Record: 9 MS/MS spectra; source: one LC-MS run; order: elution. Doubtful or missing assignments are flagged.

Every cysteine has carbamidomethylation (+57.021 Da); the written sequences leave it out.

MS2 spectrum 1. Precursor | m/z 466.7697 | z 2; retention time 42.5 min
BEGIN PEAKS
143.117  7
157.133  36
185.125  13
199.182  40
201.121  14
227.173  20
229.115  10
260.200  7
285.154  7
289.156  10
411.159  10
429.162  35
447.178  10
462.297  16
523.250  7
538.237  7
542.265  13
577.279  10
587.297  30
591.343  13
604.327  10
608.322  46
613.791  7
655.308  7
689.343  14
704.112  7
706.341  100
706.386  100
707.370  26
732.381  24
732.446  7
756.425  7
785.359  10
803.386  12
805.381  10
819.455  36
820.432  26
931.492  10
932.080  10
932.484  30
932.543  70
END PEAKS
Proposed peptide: LIDETTIK (confidence 90%)
Annotation: parent = 932.543 | a2 = 199.182 | y7 = 819.455 | b2 = 227.173 | y4 = 462.297 | y6-NH3 = 689.343 | y5 = 591.343 | y2 = 260.200

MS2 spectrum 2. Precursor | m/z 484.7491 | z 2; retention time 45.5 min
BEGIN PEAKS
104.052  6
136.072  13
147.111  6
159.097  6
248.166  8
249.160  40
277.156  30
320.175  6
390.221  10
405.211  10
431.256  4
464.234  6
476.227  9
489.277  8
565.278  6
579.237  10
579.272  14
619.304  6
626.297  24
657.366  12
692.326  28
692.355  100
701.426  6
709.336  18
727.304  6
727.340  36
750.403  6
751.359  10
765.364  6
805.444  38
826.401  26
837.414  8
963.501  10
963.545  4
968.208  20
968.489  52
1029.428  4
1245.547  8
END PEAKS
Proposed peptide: YLLDSETK (confidence 85%)
Annotation: y6 = 692.355 | a2 = 249.160 | y7 = 805.444 | b2 = 277.156 | y5 = 579.272 | y2 = 248.166 | y4 = 464.234 | y1 = 147.111

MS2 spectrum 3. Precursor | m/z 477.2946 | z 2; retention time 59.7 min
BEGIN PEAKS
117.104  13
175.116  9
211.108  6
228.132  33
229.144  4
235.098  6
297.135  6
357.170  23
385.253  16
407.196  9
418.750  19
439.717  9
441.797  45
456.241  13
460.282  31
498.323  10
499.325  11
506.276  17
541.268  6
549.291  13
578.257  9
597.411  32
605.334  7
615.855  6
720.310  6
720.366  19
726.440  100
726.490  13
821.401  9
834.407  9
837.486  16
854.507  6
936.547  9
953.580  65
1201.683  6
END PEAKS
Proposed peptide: VQEVIPLR (confidence 95%)
Annotation: y6 = 726.440 | b2 = 228.132 | y5 = 597.411 | b3 = 357.170 | y7-H2O 2+ = 418.750 | y3 = 385.253 | y7-NH3 = 837.486 | b4 = 456.241 | y1 = 175.116 | b2-NH3 = 211.108 | y7 = 854.507

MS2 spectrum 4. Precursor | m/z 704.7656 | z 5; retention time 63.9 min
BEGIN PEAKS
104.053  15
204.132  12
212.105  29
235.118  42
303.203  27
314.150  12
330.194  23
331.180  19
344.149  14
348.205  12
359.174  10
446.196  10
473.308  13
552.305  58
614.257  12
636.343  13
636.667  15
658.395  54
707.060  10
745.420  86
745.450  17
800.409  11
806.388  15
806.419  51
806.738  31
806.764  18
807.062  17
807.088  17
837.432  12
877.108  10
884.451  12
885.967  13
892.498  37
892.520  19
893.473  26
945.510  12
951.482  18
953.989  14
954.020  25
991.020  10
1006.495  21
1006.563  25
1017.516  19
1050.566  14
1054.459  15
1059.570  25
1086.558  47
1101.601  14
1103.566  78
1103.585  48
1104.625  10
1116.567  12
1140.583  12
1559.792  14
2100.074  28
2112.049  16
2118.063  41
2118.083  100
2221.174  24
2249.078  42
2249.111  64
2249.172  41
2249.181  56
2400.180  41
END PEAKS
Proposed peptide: HPLPHSHPHLQRPMLQPNMPAPNFSGQAVVGK (confidence 90%)
Annotation: b18 = 2118.083 | y8 = 745.420 | b19 = 2249.111 | y11 2+ = 552.305 | y7 = 658.395 | b7 = 806.419 | y11 = 1103.585 | y11-NH3 = 1086.558 | b2 = 235.118 | b21-NH3 = 2400.180 | y9 = 892.498 | int(PN) = 212.105 | b18-H2O = 2100.074 | y3 = 303.203 | b18 2+ = 1059.570 | y21-H2O = 2221.174 | b3-H2O = 330.194 | M immonium = 104.053 | b28 2+ = 1559.792 | b16 2+ = 953.989 | y5 = 473.308 | y13 2+ = 636.343 | y2 = 204.132 | b3 = 348.205 | b19-NH3 2+ = 1116.567 | int(PNF) = 359.174

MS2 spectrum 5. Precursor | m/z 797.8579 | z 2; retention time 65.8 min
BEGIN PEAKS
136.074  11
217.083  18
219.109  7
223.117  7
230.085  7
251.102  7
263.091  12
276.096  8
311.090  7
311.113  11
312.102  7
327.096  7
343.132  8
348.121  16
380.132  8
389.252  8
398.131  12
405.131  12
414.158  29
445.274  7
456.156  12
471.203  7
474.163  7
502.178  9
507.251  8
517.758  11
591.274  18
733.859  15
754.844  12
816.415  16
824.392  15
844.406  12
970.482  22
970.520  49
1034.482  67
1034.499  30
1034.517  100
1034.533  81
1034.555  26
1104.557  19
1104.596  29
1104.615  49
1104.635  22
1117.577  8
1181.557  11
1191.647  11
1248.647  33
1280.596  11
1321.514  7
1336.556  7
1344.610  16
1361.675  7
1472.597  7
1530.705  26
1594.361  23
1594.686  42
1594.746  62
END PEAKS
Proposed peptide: SYYM[Oxidation]PLCM[Oxidation]QTLR (confidence 90%)
Annotation: y8 = 1034.517 | b3 = 414.158 | y9 2+ = 591.274 | y10 = 1344.610 | y9 = 1181.557 | Y immonium = 136.074 | y8 2+ = 517.758 | y3 = 389.252 | b2 = 251.102

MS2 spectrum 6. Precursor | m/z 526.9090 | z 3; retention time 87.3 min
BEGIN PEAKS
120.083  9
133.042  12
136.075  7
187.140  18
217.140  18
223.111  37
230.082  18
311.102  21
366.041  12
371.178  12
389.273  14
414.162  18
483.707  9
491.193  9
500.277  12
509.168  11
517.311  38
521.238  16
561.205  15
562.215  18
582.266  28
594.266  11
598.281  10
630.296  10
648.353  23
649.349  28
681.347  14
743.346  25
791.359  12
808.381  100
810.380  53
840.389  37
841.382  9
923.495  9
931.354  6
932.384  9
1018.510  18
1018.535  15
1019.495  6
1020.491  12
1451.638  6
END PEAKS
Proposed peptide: SYYM[Oxidation]PLCMQTLR (confidence 90%)
Annotation: y6 = 808.381 | y4 = 517.311 | a2 = 223.111 | y5 = 648.353 | b3 = 414.162 | y8 = 1018.510 | parent-NH3 3+ = 521.238 | b4 = 561.205 | y6-NH3 = 791.359 | C(cam) immonium = 133.042 | int(PLC) = 371.178 | y4-NH3 = 500.277 | Y immonium = 136.075 | b7 = 931.354

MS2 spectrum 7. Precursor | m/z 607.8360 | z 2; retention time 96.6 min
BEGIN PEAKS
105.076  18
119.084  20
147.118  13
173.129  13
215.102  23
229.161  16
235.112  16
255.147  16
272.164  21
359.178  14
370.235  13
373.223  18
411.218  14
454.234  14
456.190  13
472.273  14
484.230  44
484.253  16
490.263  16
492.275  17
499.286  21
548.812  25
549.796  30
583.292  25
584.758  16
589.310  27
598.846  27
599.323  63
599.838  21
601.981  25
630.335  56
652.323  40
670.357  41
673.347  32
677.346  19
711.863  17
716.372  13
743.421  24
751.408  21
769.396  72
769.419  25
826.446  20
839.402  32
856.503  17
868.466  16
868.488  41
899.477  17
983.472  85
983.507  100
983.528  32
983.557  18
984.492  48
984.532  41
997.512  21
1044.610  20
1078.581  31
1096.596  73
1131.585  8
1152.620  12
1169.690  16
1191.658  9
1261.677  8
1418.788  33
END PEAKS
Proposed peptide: no confident match

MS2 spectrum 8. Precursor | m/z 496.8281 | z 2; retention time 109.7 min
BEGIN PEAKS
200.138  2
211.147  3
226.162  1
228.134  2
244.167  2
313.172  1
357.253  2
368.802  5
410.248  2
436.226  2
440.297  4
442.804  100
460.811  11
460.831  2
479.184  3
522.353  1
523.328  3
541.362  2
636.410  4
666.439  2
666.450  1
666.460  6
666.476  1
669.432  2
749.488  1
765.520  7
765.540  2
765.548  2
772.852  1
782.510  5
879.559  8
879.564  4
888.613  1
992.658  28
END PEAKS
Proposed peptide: LPLQALIPK (confidence 90%)
Annotation: parent = 992.658 | y7 = 782.510 | b6 = 636.410 | y8 = 879.564 | b2 = 211.147 | b5 = 523.328 | y5 = 541.362 | y2 = 244.167 | y6 = 669.432 | y3 = 357.253 | b7 = 749.488

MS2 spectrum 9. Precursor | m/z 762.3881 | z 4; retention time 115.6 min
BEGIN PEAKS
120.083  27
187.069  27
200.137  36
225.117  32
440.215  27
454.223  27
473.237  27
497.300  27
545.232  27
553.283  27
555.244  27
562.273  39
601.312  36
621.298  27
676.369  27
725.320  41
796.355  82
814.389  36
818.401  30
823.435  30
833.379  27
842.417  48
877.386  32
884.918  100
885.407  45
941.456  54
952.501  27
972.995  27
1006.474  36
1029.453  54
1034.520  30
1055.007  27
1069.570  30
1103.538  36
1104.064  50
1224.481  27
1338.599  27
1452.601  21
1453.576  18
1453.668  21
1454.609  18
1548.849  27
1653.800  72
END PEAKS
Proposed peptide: QIGVVSQEPNLLDMTLRENIAYGDNTR (confidence 90%)
Annotation: y15 2+ = 884.918 | y7 = 796.355 | y14 = 1653.800 | y16 2+ = 941.456 | y6 = 725.320 | y9-NH3 = 1006.474 | y19 2+ = 1103.538 | b10-H2O = 1034.520 | y14-H2O 2+ = 818.401 | b8-H2O = 823.435 | b19 2+ = 1069.570 | int(LLDM) = 473.237 | b5 = 497.300 | y5-NH3 = 545.232 | y18 2+ = 1055.007

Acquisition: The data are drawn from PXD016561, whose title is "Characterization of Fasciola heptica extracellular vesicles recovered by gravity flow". Taxon: Fasciola hepatica. Experimental condition: material: extracellular vesicles from excretory-secretory products; time: adult stage, 5 h culture; extract: gravity flow dialysis isolation. Proteins were cut into peptides with trypsin.